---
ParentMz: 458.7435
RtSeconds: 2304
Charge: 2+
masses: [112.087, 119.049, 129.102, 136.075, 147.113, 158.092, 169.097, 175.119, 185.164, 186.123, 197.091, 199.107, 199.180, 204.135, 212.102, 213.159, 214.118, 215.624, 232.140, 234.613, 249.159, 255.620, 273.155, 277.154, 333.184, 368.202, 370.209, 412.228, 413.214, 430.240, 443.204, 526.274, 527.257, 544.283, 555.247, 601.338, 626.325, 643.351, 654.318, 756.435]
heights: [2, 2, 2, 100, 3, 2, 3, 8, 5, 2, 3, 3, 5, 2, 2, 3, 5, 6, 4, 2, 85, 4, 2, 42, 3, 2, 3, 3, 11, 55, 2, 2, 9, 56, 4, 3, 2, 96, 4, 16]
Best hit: IIEPMDAK 0.60
Precursor neutral mass: 915.472 Da
Fragment annotation: 147.113 y1, 129.102 y1-H2O, 199.180 a2

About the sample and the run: Species of origin: Cupriavidus metallidurans CH34. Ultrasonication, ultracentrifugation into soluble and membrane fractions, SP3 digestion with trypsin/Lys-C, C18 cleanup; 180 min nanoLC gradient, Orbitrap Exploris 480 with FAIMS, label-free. Digested with trypsin. Fragmentation: HCD; instrument: Orbitrap Exploris 480.